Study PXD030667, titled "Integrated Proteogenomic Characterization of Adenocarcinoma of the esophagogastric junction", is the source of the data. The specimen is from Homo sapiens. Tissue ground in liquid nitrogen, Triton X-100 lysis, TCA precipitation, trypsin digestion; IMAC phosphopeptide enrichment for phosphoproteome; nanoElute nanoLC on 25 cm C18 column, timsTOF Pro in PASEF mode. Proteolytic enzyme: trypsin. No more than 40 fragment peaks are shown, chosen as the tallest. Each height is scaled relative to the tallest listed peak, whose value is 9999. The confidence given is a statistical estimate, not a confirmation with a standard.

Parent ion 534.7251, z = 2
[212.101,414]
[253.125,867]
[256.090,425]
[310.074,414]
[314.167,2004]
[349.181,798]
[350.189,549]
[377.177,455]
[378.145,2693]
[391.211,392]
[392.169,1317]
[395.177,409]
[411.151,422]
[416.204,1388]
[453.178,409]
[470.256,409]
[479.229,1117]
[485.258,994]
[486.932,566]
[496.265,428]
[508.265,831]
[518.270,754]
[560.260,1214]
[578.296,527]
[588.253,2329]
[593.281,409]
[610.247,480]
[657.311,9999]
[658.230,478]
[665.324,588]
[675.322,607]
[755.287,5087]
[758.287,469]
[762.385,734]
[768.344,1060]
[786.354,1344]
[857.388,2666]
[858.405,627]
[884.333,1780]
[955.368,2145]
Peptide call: IAEPS(ph)VC(cam)GR
Certainty: confident
PTMs: phosphorylation on S5 and carbamidomethylation on C7
Monoisotopic mass: 1067.4471 Da
Error: -10.7 ppm
Backbone bonds with an ion: 5 of 8
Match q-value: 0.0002
Source protein: DNA replication licensing factor MCM4 (MCM4, P33991)
Species: Homo sapiens
Measured neutral mass: 1067.436 Da
Marked peaks: 314.167 (b(3)), 378.145 (y(6)++), 392.169 (y(3)), 560.260 (y(5)-H3PO4), 657.311 (y(6)-H3PO4), 658.230 (y(5)), 755.287 (y(6)), 786.354 (y(7)-H3PO4), 857.388 (y(8)-H3PO4), 884.333 (y(7)), 955.368 (y(8))